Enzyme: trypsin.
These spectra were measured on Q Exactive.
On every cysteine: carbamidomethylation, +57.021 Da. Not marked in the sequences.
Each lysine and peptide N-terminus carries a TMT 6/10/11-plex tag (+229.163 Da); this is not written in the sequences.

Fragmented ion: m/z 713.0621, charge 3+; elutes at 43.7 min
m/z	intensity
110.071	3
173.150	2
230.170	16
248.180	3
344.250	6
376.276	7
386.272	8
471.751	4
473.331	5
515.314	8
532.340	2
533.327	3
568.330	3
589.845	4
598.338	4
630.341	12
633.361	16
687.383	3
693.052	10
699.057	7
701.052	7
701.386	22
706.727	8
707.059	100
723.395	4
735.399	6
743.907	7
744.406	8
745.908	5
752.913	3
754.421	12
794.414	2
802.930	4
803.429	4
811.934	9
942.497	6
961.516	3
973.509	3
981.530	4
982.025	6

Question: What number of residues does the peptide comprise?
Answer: Number of residues: 14.

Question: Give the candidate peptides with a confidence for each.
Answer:
1) REN[Deamidated]GRVPRPPDCPK (0.99)

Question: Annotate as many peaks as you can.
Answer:
230.170 intact tag
376.276 y1
386.272 b1
471.751 y6 2+
473.331 y2
515.314 b2
630.341 b3
633.361 y3
707.059 prec-H2O 3+
743.907 b11-H2O 2+
744.406 b11-NH3 2+
745.908 y11-NH3 2+
752.913 b11 2+
754.421 y11 2+
802.930 y12-H2O 2+
803.429 y12-NH3 2+
811.934 y12 2+
942.497 y6